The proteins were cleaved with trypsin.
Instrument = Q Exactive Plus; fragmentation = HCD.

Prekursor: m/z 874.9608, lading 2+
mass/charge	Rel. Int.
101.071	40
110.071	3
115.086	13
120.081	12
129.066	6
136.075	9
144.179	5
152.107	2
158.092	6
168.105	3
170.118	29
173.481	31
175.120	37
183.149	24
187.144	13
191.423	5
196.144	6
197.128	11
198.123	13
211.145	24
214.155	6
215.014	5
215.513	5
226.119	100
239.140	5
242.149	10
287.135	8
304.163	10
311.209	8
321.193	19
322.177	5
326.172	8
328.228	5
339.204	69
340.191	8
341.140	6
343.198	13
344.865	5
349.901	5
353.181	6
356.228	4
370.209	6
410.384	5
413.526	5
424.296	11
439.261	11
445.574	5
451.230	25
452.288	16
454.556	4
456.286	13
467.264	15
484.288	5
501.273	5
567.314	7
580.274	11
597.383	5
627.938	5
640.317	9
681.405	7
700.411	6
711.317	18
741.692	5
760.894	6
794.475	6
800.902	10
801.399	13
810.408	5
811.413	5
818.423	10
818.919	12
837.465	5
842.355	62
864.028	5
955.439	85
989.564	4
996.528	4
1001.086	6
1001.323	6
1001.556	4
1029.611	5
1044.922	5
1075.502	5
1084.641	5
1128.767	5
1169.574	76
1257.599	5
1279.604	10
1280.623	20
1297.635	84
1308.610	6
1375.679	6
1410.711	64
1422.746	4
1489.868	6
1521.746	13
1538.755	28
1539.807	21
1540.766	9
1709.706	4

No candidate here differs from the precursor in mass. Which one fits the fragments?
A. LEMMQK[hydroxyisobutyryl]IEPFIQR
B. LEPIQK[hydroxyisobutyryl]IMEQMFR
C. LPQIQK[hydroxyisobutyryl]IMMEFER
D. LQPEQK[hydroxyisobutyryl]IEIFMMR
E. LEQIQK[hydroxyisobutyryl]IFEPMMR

C, i.e. LPQIQK[hydroxyisobutyryl]IMMEFER. Match counts for b and y ions: 2 for A, 3 for B, 15 for C, 5 for D and 2 for E.

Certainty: 90%
Assigned peaks: 175.120 = y1; 304.163 = y2; 451.230 = y3; 580.274 = y4; 711.317 = y5; 842.355 = y6; 955.439 = y7; 1169.574 = y8; 1297.635 = y9; 1410.711 = y10; 818.423 = y12++; 211.145 = b2; 339.204 = b3; 452.288 = b4; 794.475 = b6; 158.092 = y1-NH3; 287.135 = y2-NH3; 640.317 = y9-H2O++; 1521.746 = y11-NH3; 760.894 = y11-H2O++; 321.193 = b3-H2O; 322.177 = b3-NH3; 183.149 = a2; 311.209 = a3; 424.296 = a4; 198.123 = PQ-CO internal; 214.155 = QI-CO internal; 226.119 = PQ internal; 242.149 = QI internal; 343.198 = QK[hydroxyisobutyryl] internal; 370.209 = QIQ internal; 456.286 = IQK[hydroxyisobutyryl] internal; 467.264 = PQIQ internal; 101.071 = Imm-Q; 120.081 = Imm-F; 818.919 = y12++ isotope